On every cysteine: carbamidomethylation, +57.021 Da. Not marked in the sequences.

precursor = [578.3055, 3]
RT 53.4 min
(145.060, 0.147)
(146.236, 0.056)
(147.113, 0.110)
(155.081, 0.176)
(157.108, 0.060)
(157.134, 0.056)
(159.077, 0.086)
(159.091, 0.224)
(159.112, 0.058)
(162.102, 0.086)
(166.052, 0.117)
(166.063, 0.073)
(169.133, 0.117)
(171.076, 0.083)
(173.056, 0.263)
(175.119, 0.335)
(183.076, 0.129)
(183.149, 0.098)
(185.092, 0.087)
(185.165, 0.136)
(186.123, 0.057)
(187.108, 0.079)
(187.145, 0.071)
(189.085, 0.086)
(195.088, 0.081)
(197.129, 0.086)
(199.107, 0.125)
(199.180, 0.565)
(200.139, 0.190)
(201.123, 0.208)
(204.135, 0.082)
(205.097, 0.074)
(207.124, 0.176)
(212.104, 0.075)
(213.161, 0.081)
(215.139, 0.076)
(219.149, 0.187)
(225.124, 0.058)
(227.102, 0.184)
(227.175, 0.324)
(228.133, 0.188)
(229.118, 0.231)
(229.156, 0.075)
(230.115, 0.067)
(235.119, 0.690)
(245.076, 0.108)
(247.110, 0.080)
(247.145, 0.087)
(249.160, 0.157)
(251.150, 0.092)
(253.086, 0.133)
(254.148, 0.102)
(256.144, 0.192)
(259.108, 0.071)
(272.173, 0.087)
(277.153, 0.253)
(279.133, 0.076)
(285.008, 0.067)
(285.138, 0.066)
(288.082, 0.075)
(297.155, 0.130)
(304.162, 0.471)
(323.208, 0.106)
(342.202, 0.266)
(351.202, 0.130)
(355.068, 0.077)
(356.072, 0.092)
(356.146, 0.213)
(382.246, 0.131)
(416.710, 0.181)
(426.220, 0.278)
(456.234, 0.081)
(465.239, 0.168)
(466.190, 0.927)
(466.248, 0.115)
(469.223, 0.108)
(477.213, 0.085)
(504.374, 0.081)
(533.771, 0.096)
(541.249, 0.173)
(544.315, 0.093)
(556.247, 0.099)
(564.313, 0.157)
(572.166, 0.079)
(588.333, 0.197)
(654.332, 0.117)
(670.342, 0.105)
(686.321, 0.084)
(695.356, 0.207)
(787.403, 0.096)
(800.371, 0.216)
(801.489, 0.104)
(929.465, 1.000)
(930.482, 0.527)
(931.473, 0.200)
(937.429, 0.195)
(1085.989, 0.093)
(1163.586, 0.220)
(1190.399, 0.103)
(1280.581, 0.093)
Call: LLIIDEVHMLHDER
Posterior probability: 90%
Next best: n/a
Chemical formula: C76H125N21O23S
Matched intensity: 15%
Protein: Putative helicase mug81 (MMYC01_204817, A0A175W858)
Location: 425-438
Organism: Madurella mycetomatis
Neutral mass: 1731.895 Da
Order not fixed by the main ion series: I3-V7, M9-L10, H11-D12
Annotation:
- 175.119: y(1) +R
- 304.162: y(2) +E
- 556.247: y(4) +HD
- 800.371: y(6) +ML
- 937.429: y(7) +H
- 469.223: y(7)(2+)
- 227.175: b(2) +LL
- 157.108: y(1)-H2O
- 199.180: a(2)

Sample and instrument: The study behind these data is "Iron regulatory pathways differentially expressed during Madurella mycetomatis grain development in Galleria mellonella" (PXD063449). Organism: Madurella mycetomatis. Sample conditions: strain: MM55; material: mycelia; treatment: iron limitation; time: 7 days; medium: iron-deplete yeast nitrogen base with glucose and glutamine, pH 6.5; extract: SDS lysate, FASP tryptic digest. The protease used was trypsin. The measurements used Q Exactive as the mass spectrometer and HCD for fragmentation.